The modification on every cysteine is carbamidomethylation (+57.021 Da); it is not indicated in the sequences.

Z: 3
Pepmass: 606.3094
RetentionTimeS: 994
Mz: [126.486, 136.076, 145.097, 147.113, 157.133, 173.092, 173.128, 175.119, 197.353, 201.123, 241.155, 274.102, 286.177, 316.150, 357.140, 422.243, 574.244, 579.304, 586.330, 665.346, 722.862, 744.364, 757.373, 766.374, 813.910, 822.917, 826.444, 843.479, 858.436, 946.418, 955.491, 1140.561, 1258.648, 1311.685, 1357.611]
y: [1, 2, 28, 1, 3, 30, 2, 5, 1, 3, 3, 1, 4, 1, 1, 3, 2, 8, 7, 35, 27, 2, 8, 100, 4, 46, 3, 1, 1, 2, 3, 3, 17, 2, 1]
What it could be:
1. TAISDATGQETRPVSQR | 0.99
PTMs: none
Elemental formula: C73H125N25O29
Error: -0.6 ppm
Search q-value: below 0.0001
From protein: Methyltransferase (SMACR_08838, A0A8S8ZAU0)
Location: 437-453
Stretches of unproven order: G8-E10, T11-R12, P13-Q16
Matched peaks:
a2	145.10
b2	173.09
internal IS-CO	173.13
y1	175.12
internal IS	201.12
internal SDA	274.10
b3	286.18
internal ISD	316.15
y7++	422.24
y10++	579.30
y5	586.33
y12++	665.35
y13++	722.86
y14-H2O++	757.37
y14++	766.37
y15-H2O++	813.91
y15++	822.92
y7-NH3	826.44
y7	843.48
y16++	858.44
y8-NH3	955.49
y11	1258.65
y12-H2O	1311.69

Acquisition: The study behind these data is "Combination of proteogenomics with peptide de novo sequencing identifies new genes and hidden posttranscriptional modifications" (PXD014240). Species sampled: Sordaria macrospora. Proteins were proteolysed with trypsin.